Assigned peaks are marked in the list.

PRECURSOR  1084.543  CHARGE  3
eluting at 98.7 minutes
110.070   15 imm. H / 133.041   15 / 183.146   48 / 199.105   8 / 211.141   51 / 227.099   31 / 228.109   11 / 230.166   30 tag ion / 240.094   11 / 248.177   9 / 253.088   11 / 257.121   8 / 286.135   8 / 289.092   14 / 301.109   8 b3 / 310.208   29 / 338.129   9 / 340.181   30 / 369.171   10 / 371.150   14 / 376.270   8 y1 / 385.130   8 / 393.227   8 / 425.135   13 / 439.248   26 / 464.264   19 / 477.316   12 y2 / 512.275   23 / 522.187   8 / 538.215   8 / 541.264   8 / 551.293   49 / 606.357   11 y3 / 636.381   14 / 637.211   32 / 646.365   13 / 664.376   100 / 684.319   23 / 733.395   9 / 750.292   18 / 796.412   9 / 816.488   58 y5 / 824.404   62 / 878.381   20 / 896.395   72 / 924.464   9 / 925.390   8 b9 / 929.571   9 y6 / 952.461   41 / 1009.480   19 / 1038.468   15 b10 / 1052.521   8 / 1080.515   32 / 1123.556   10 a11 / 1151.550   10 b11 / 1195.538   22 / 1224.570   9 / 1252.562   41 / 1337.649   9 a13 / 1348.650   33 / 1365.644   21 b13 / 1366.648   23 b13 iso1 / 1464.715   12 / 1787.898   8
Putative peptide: NADLHSGTELIVDNSMAPASDLALPLETK(tmt)
ID confidence: good, 90%
Could also be: none
Modifications: a TMT 6/10/11-plex tag on K29 | Organism: Mus musculus | Measured neutral mass: 3250.607 Da

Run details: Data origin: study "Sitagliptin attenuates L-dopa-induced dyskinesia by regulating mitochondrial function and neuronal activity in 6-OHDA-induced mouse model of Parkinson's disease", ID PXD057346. The sample under study is from Mus musculus. Conditions of this sample: run type: fraction series; material: striatum; mixed conditions: vehicle + L-dopa and sitagliptin + L-dopa; fraction: fraction 11. The enzyme used for digestion was trypsin. The spectra come from Orbitrap Exploris 240, and fragmentation was by HCD.